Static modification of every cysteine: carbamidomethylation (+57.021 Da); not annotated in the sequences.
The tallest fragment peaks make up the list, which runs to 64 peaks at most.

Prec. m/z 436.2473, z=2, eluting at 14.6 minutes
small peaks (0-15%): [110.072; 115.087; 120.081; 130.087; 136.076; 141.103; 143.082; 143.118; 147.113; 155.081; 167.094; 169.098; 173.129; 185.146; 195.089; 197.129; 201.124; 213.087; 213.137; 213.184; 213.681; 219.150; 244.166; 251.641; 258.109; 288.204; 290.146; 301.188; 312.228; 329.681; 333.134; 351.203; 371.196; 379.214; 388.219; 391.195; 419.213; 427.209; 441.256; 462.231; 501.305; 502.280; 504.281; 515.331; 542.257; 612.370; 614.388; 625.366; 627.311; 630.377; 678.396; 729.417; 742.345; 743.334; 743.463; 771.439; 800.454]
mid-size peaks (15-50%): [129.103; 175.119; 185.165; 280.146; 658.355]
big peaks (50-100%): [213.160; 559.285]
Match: AADIISGPK
Conf.: 0.90
Next best: n/a
Mods: none; Calculated monoisotopic mass: 870.4811 Da; Mass error: -1.2 ppm; Share of listed intensity explained: 17%; Protein match: Delta-1-pyrroline-5-carboxylate dehydrogenase, mitochondrial (aldh4a1, Q7SY23); Position in protein: 124-132; Species: Danio rerio; Precursor neutral mass: 870.480 Da; Stretches of unproven order: none
Marked peaks:
115.087	a2
129.103	y1-H2O
130.087	y1-NH3
143.082	b2
147.113	y1
244.166	y2
258.109	b3
301.188	y3
371.196	b4
388.219	y4
501.305	y5
614.388	y6
729.417	y7
800.454	y8
Likely interfering peptide: VLVPATDR (2+, m/z 435.76): y1 175.119, b2 213.160, y2 290.146, b3 312.228, y3 391.195, y4 462.231, y5 559.285, y6 658.355, y7 771.439

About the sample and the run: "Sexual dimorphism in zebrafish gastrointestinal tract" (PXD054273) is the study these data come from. The sample is from Danio rerio. Recorded for this sample: material: gastrointestinal tract. Cleavage enzyme: trypsin. MS/MS on Q Exactive HF, fragmentation by HCD.